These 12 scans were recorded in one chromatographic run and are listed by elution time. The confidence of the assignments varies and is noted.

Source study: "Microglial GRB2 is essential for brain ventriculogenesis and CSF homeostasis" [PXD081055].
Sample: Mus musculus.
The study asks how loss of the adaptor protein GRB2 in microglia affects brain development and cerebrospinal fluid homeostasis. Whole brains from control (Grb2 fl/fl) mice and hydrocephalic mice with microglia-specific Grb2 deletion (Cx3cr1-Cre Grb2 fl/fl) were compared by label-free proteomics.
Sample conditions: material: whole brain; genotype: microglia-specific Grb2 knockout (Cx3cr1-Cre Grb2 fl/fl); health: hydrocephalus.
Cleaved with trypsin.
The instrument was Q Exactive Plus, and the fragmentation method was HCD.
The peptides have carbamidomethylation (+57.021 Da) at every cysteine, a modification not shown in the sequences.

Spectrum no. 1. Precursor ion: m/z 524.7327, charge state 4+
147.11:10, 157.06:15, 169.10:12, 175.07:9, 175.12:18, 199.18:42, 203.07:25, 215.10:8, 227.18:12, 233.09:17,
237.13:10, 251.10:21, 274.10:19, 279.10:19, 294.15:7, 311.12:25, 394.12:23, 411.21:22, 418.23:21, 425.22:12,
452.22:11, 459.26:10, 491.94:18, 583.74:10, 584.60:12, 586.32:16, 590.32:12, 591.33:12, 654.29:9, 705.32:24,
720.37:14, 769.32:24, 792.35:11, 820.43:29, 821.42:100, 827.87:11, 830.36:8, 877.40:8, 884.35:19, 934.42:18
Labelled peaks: 147.11 -> y1 +K, 418.23 -> y4 +PSS, 586.32 -> y6 +PA, 792.35 -> y16++, 827.87 -> y17++ +A, 584.60 -> y18+++ +P, 203.07 -> b2 +SD, 274.10 -> b3 +A, 175.07 -> a2
Call: SDAAPAASDSKPSSAEPAPSSK + a calcium ion in place of two protons (+37.947 Da) (site open) [about even, 40%]
Measured neutral mass: 2094.902 Da

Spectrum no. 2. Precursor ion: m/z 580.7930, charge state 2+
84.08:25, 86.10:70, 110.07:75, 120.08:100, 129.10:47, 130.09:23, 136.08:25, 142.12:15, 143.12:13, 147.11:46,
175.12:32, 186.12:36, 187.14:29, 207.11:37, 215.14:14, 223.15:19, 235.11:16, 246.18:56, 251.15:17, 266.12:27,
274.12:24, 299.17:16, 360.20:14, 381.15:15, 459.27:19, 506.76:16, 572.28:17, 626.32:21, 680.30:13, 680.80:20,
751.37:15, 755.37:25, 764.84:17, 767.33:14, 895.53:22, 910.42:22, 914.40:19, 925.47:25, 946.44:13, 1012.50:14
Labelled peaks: 147.11 -> y1 +K, 246.18 -> y2 +V, 626.32 -> y5 +HQD, 755.37 -> y6 +E, 925.47 -> y8 +GI, 1012.50 -> y9 +S, 506.76 -> y9++, 235.11 -> b2 +FS, 914.40 -> b8, 129.10 -> y1-H2O, 130.09 -> y1-NH3, 274.12 -> b3-H2O, 207.11 -> a2, 266.12 -> int(HQ), 381.15 -> int(HQD), 84.08 -> imm(K-NH3), 86.10 -> imm(L/I), 110.07 -> imm(H), 120.08 -> imm(F)
Call: FSGIEHQDVK picked at isotope +1 [almost certain, 99%]
Explained intensity: 63%; Organism: Mus musculus; Measured neutral mass: 1159.571 Da (M+1 peak)

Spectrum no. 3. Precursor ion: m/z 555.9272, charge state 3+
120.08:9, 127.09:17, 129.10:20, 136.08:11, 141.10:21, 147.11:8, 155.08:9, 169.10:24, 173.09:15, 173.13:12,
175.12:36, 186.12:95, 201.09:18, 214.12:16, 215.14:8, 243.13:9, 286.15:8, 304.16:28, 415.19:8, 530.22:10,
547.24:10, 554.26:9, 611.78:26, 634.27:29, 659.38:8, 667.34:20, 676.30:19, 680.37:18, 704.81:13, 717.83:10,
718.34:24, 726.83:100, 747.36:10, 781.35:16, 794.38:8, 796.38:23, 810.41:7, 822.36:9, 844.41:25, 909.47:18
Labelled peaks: 175.12 -> y1 +R, 304.16 -> y2 +E, 547.24 -> y4 +NE, 747.36 -> y6 +LS, 844.41 -> y7 +P, 676.30 -> y11++, 726.83 -> y12++ +T, 214.12 -> b2 +NV, 822.36 -> b7, 286.15 -> y2-H2O, 415.19 -> y3-H2O, 530.22 -> y4-NH3, 717.83 -> y12-H2O++, 186.12 -> a2
Call: NVTELNEPLSNEER with a sodium ion in place of a proton (+21.982 Da); the site is not settled [highly likely, 90%]
Organism: Mus musculus; Measured neutral mass: 1664.760 Da

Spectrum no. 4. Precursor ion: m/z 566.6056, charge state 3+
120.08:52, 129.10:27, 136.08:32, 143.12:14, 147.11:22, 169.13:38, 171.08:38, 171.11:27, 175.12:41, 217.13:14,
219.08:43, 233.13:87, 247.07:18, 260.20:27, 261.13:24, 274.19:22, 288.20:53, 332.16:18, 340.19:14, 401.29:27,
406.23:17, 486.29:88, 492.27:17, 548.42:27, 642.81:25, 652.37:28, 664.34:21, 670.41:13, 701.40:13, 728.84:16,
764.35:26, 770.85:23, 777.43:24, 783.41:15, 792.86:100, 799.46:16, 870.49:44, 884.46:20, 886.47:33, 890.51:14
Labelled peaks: 175.12 -> y1 +R, 288.20 -> y2 +L, 401.29 -> y3 +I, 728.84 -> y12++, 764.35 -> y13++ +A, 792.86 -> y14++ +G, 171.11 -> b2 +IG, 143.12 -> a2, 136.08 -> imm(Y)
Call: IGAGDYQPTEQDILR and a sodium ion in place of a proton (+21.982 Da), position not fixed by the fragments [about even, 40%]
Measured neutral mass: 1696.795 Da

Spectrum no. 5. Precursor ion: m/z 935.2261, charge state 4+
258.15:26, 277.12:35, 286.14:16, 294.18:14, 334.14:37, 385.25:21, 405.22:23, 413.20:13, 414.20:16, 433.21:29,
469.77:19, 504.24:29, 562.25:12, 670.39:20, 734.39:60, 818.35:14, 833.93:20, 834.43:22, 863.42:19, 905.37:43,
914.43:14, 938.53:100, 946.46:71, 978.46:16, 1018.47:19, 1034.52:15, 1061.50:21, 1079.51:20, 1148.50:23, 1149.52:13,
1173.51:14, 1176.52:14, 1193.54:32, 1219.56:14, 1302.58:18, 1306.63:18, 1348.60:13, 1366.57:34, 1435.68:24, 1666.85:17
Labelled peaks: 938.53 -> y9, 469.77 -> y9++, 1666.85 -> y17, 833.93 -> y17++, 433.21 -> b4, 504.24 -> b5 +A, 258.15 -> y2-H2O, 286.14 -> int(PST), 294.18 -> int(VPP), 834.43 -> y17++ 13C
Call: DVFAALGSPAPATGASGQASELAPSTADSAVPPAPAKTEK picked at isotope +2 [about even, 60%]
Measured neutral mass: 3736.875 Da (M+2 peak)

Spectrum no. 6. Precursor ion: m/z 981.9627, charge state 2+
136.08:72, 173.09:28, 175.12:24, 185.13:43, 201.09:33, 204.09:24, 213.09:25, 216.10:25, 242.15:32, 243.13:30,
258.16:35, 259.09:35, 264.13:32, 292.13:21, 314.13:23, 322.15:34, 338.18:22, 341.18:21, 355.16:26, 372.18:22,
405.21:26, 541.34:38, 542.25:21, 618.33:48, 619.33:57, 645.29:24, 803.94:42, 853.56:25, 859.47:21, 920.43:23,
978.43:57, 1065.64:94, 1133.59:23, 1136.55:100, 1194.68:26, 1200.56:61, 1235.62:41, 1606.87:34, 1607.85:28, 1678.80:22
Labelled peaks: 175.12 -> y1 +R, 322.15 -> y2 +M[+15.9949], 1200.56 -> y10, 292.13 -> b2 +QY, 405.21 -> b3 +L, 258.16 -> y2-CH4SO, 1136.55 -> y10-CH4SO, 1235.62 -> y11-CH4SO, 645.29 -> b5-H2O, 264.13 -> a2, 372.18 -> int(LEE), 136.08 -> imm(Y)
Call: QYLEEVGYTDTILDM[+15.9949]R picked at isotope +1 [more likely than not, 65%]
Measured neutral mass: 1961.911 Da (M+1 peak)

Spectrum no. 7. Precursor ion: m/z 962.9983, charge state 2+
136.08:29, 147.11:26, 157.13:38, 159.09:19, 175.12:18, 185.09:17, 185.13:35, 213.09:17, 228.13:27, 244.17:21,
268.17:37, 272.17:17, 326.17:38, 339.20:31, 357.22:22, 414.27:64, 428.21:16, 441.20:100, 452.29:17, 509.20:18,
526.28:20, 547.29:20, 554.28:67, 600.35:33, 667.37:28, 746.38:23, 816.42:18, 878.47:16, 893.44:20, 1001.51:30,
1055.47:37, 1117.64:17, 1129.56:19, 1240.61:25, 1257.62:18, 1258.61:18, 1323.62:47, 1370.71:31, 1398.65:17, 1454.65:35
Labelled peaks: 147.11 -> y1 +K, 414.27 -> y4 +PAV, 600.35 -> y5 +W, 816.42 -> y7 +TD, 1001.51 -> y9 +GQ, 1129.56 -> y10 +Q, 1257.62 -> y11 +Q, 1370.71 -> y12 +I, 213.09 -> b2 +DP, 326.17 -> b3 +L, 441.20 -> b4 +D, 554.28 -> b5 +I, 667.37 -> b6 +I, 1240.61 -> y11-NH3, 185.09 -> a2, 526.28 -> a5, 268.17 -> int(PAV), 159.09 -> imm(W), 1258.61 -> y11 13C
Call: DPLDIIQQGQTDWPAVK picked at isotope +1 [almost certain, 99%]
Explained intensity: 55%; Organism: Mus musculus; Measured neutral mass: 1923.982 Da (M+1 peak)

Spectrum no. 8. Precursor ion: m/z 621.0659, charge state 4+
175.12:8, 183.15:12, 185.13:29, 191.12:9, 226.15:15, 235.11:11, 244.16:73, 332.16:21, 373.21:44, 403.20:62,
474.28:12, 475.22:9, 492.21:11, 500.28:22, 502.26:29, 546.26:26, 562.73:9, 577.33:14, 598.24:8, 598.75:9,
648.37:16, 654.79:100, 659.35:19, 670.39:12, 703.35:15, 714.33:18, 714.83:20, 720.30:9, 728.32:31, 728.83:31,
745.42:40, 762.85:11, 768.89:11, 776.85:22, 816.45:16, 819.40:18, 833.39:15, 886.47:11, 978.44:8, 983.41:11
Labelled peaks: 244.16 -> y2 +PK, 577.33 -> y5 +YAV, 648.37 -> y6 +A, 745.42 -> y7 +P, 373.21 -> y7++, 185.13 -> b2 +IA, 983.41 -> b10, 226.15 -> y2-H2O, 332.16 -> int(PAY), 403.20 -> int(APAY), 502.26 -> int(PAYAV)
Call: IAAFADAAVDPIDFPLAPAYAVPK and a calcium ion in place of two protons (+37.947 Da), position not fixed by the fragments [about even, 40%]
Measured neutral mass: 2480.234 Da

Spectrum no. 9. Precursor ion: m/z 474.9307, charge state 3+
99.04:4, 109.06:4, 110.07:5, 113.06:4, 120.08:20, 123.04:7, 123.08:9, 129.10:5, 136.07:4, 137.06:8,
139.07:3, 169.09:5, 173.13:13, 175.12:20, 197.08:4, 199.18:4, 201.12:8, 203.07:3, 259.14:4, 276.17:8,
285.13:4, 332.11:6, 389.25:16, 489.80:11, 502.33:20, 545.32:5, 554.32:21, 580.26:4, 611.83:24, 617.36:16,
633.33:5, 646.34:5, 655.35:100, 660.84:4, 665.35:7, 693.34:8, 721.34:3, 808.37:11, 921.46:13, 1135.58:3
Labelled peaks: 175.12 -> y1 +R, 276.17 -> y2 +T, 389.25 -> y3 +L, 502.33 -> y4 +I, 617.36 -> y5 +D, 554.32 -> y9++, 611.83 -> y10++ +D, 655.35 -> y11++ +S, 201.12 -> b2 +LS, 580.26 -> b5 +DE[+21.9819]I, 693.34 -> b6 +L, 921.46 -> b8 +ID, 259.14 -> y2-NH3, 545.32 -> y9-H2O++, 646.34 -> y11-H2O++, 173.13 -> a2, 665.35 -> a6, 203.07 -> int(SD)
Call: LSDEILIDILTR with a sodium ion in place of a proton (+21.982 Da) (unlocalised) [highly likely, 90%]
Organism: Mus musculus; Measured neutral mass: 1421.770 Da

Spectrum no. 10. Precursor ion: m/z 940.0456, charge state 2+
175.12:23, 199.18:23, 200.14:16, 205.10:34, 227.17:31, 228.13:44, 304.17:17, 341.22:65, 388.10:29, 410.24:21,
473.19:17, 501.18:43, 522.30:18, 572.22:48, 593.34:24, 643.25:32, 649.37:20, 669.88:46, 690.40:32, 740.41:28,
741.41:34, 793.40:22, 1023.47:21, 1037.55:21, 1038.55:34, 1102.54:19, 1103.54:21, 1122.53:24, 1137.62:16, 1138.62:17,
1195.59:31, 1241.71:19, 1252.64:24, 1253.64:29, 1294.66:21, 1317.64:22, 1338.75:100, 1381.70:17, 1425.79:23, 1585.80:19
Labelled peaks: 593.34 -> y4, 690.40 -> y5 +P, 1241.71 -> y10, 1338.75 -> y11 +P, 669.88 -> y11++, 1425.79 -> y12 +S, 227.17 -> b2 +IL, 341.22 -> b3 +N, 199.18 -> a2, 649.37 -> int(PPLNLN)
Call: ILNLSPPLNLNPLWFK [highly likely, 90%]
Error: -0.0 ppm; Explained intensity: 33%; Measured neutral mass: 1878.077 Da

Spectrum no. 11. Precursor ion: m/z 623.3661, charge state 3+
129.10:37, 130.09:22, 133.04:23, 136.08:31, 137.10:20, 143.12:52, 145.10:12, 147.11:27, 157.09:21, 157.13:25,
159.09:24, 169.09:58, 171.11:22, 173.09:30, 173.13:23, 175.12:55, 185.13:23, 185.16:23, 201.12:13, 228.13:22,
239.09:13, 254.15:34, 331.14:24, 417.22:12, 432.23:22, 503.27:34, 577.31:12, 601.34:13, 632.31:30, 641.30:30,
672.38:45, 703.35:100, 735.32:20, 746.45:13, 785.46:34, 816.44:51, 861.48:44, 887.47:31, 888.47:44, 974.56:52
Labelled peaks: 175.12 -> y1 +R, 417.22 -> y4 +AGN, 601.34 -> y6 +AL, 672.38 -> y7 +A, 785.46 -> y8 +I, 228.13 -> b2 +IN
Call: INLSLSALGNVIAALAGNR picked at isotope +1 [highly likely, 90%]
Explained intensity: 15%; Organism: Mus musculus; Measured neutral mass: 1867.076 Da (M+1 peak)

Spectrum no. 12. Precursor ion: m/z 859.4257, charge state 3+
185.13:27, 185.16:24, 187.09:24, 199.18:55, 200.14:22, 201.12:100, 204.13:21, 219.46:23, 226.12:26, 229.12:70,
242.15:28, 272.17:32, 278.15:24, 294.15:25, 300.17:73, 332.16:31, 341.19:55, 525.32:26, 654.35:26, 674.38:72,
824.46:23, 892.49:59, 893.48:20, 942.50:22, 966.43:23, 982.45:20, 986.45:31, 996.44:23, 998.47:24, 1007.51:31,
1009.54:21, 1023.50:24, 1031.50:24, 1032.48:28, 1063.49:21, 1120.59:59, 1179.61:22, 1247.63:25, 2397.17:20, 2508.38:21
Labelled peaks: 674.38 -> y6, 892.49 -> y8 +AF, 1007.51 -> y9 +D, 1120.59 -> y10 +L, 942.50 -> y17-H2O++
Call: EN[+0.9840]SVDEPQCLGLLLDAFGLLESR [less likely, 30%]; else ENSVDEPQCLGLLLDAFGLLESR picked at isotope +1 [less likely, 20%]; else ENSVDEPQ[+0.9840]CLGLLLDAFGLLESR [less likely, 5%]
A deamidated peptide is hard to tell from a heavier isotope of the unmodified one.
Measured neutral mass: 2575.255 Da